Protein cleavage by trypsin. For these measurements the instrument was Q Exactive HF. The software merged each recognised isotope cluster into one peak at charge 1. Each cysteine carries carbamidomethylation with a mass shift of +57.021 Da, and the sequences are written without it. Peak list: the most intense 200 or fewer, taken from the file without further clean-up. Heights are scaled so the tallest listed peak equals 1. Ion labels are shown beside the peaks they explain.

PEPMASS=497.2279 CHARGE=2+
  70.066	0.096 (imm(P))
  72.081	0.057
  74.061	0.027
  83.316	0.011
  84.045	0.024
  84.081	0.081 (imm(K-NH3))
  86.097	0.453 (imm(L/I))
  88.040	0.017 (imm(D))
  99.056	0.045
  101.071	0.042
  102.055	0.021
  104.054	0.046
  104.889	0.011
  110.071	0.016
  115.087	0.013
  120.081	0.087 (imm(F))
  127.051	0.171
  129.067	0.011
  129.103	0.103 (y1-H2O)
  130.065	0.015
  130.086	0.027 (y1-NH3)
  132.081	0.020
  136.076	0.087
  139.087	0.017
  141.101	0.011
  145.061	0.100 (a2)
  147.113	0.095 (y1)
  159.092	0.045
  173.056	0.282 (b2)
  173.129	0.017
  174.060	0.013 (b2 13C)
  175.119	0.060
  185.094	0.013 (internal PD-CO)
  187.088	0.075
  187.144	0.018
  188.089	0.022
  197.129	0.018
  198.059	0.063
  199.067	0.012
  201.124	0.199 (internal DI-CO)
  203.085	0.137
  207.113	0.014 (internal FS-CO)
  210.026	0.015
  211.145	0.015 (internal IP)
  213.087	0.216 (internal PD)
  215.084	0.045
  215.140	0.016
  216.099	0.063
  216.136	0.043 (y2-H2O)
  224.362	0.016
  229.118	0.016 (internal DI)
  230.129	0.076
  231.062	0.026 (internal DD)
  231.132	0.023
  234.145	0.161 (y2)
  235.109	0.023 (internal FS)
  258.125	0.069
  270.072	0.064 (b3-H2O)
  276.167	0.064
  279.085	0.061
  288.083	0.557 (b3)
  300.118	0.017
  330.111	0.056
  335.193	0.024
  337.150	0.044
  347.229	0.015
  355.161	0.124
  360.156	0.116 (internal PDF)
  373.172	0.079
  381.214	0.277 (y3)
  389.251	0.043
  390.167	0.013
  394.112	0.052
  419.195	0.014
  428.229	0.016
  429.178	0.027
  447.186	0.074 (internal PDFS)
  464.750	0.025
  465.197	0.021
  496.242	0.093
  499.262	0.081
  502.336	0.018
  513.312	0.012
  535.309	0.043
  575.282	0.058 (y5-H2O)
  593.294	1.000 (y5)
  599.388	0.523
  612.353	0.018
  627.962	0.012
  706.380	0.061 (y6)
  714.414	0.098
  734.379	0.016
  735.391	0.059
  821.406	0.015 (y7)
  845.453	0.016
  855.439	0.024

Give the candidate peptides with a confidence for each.
GDDIPDFSK
Reliability: almost certain

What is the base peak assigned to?
The annotation at m/z 593.294 is y5, which stands for the last 5 residues (PDFSK), charge 1+.